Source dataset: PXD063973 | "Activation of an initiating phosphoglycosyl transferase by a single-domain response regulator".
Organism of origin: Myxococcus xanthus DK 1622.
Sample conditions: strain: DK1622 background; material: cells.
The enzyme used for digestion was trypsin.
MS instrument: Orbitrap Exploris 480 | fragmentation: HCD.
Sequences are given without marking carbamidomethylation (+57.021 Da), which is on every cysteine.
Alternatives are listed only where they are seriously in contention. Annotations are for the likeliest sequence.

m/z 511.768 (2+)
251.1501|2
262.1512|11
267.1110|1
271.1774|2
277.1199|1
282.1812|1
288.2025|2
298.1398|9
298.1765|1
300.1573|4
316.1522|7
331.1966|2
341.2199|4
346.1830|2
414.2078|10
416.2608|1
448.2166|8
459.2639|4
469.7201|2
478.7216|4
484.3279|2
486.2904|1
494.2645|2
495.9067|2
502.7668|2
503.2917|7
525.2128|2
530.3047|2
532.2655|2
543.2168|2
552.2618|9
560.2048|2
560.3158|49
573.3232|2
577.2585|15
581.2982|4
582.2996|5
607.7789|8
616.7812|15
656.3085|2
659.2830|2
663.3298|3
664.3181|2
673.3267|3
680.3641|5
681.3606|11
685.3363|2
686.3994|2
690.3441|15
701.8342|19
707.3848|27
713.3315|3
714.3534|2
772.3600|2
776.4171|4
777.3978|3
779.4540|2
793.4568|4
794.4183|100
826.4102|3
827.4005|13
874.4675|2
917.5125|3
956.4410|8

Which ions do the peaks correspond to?
y2 +IR = 288.2025, y3 +Q = 416.2608, y4 +S = 503.2917, y5 +G = 560.3158, y6 +F = 707.3848, y7 +S = 794.4183, b3 +DIS = 316.1522, y2-NH3 = 271.1774, y6-NH3 = 690.3441, y7-H2O = 776.4171, y7-NH3 = 777.3978, b3-H2O = 298.1398, precursor-H2O²⁺ = 502.7668

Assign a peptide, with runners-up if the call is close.
DISFGSQIR
Conf.: confident
Another precursor seems to contribute: MGIEFEHIEGESR (3+, m/z 511.91): y2 = 262.1512, y4 = 448.2166, y5 = 577.2585, y7 = 827.4005, y8 = 956.4410